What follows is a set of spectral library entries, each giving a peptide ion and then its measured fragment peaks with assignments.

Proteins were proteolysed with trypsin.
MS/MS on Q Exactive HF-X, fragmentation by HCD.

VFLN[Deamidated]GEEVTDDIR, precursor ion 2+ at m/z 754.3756
101.073	3	?
111.045	4	?
120.082	59	imm F
129.104	6	?
133.088	18	?
136.078	10	?
147.115	5	?
155.072	4	?
171.115	3	?
175.122	20	y1
177.114	6	?
185.167	9	?
187.074	5	GE internal
199.098	5	?
201.127	5	VT internal
213.163	11	?
219.152	97	a2
228.137	4	?
229.120	8	LN[Deamidated] internal
233.168	14	FL-CO internal
243.125	6	?
247.147	100	b2
261.163	5	FL internal
283.147	3	?
286.142	5	LN[Deamidated]G internal
287.152	4	?
288.207	60	y2
300.159	3	?
300.948	4	?
302.101	6	N[Deamidated]GE internal
305.165	4	?
319.144	5	?
331.174	4	?
360.232	7	b3
376.192	10	FLN[Deamidated] internal
403.235	12	y3
415.188	5	LN[Deamidated]GE internal
431.147	4	N[Deamidated]GEE internal
455.235	6	?
475.262	6	b4
518.265	7	y4
544.238	3	?
619.312	31	y5
631.302	3	y11 2+
718.381	28	y6
736.368	4	?
737.356	8	?
778.377	4	?
779.384	6	?
790.371	3	b7
829.416	3	y7-H2O
847.427	33	y7
853.435	3	?
934.467	3	?
935.482	4	?
947.436	4	?
976.468	12	y8
1015.479	3	y9-H2O
1033.491	55	y9
1066.546	4	?
1130.511	5	y10-H2O
1148.521	72	y10
1243.581	5	?
1261.607	54	y11
Match confidence: 99%

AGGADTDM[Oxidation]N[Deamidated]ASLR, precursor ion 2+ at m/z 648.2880
101.073	21	a2
110.073	12	?
129.068	33	b2
129.104	71	?
130.088	12	?
136.063	15	?
141.068	17	?
147.115	32	?
155.084	18	?
175.121	39	y1
186.090	100	b3
213.090	22	?
217.424	24	?
229.133	63	a4
235.110	13	?
244.097	20	GAD internal
257.128	30	b4
258.148	20	?
276.159	22	?
288.207	18	y2
300.935	35	?
301.118	24	GGAD internal
372.155	22	b5
375.240	49	y3
417.169	21	?
417.232	16	?
446.278	55	y4
462.712	15	y8 2+
473.204	13	b6
496.197	68	?
511.224	27	y9-H2O 2+
531.718	16	?
532.277	17	?
533.257	14	?
542.265	19	?
546.745	13	y10-H2O 2+
560.324	12	?
561.307	48	y5
575.252	19	y11-H2O 2+
604.296	17	?
639.297	13	?
639.789	36	?
644.342	15	y6-CH4SO
692.309	14	?
707.352	11	?
708.345	35	y6
719.328	13	?
758.364	13	?
759.376	16	y7-CH4SO
797.897	13	?
822.388	12	?
823.375	45	y7
856.388	20	?
860.423	28	y8-CH4SO
891.409	12	?
923.434	19	?
924.425	51	y8
974.453	14	?
975.444	24	y9-CH4SO
991.385	12	?
1020.447	28	?
1038.453	16	?
1039.456	61	y9
1080.543	16	?
Match confidence: 98%

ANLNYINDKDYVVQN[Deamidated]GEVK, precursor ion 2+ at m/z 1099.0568
122.113	10	?
122.169	20	?
122.225	9	?
129.104	17	y1-H2O
130.088	9	y1-NH3
147.115	22	y1
186.090	50	b2
228.137	15	NL internal
246.184	48	y2
278.117	8	NY internal
299.175	23	b3
300.936	15	?
302.102	10	N[Deamidated]GE internal
357.219	7	y3-H2O
391.203	14	LNY internal
396.193	9	b4-NH3
401.175	7	N[Deamidated]GEV internal
413.222	29	b4
430.164	7	QN[Deamidated]GE internal
432.251	100	y4
514.238	7	?
531.263	16	?
547.279	100	y5
559.258	20	b5-NH3
576.285	57	b5
627.327	7	?
644.348	8	?
655.322	8	?
657.327	16	y6-H2O
658.315	35	y6-NH3
672.345	17	b6-NH3
675.339	40	y6
689.371	17	b6
774.409	54	y7
873.481	19	y8
892.949	12	y15 2+
918.442	10	b8
949.975	16	y16 2+
950.471	22	y16 2+ 13C
1006.514	15	y17 2+
1007.016	25	y17 2+ 13C
1035.576	8	?
1036.544	22	y9
1081.504	21	?
1082.041	7	?
1090.061	18	precursor-H2O 2+
1090.546	49	precursor-NH3 2+
1151.574	22	y10
1161.573	19	b10
1162.562	13	?
1279.667	21	y11
1324.628	8	b11
1394.701	16	y12
1423.699	20	b12
1491.721	9	y13-NH3
1508.742	42	y13
1510.713	12	?
1522.768	13	b13
1523.766	13	b13 13C
1621.824	23	y14
1650.829	11	b14
1651.818	13	?
1765.873	15	b15
1785.906	7	?
Match confidence: 99%

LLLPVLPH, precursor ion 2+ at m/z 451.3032
101.072	4	?
110.073	6	imm H
120.082	2	?
129.104	5	?
130.088	1	?
141.104	2	?
143.120	11	?
147.114	5	?
155.120	4	?
156.079	20	y1
159.094	3	?
169.136	6	PV-CO internal
171.115	3	?
183.115	5	?
183.151	4	LP-CO internal
197.131	9	PV internal
199.183	77	a2
200.121	2	?
200.142	33	?
200.204	2	?
211.146	4	LP internal
215.142	2	?
217.516	2	?
227.178	89	b2
227.205	3	?
228.138	7	?
234.147	2	?
235.122	28	y2-H2O
244.168	2	?
253.133	100	y2
253.157	2	?
260.200	3	?
281.675	47	y5 2+
281.712	1	?
295.240	2	?
299.174	2	?
300.934	5	?
301.133	2	?
307.168	2	?
310.216	9	LPV internal
338.218	8	y6 2+
340.263	3	b3
357.206	6	?
366.217	12	y3
407.270	4	PVLP internal
414.218	6	?
417.967	2	?
423.300	4	LLPV internal
433.263	2	?
433.747	3	?
446.282	2	?
465.286	5	y4
532.316	2	?
544.325	2	?
560.328	5	?
562.342	40	y5
603.358	6	?
673.411	16	?
675.426	11	y6
676.344	1	?
714.397	2	?
731.413	4	?
789.443	2	?
796.479	5	?
Match confidence: 99%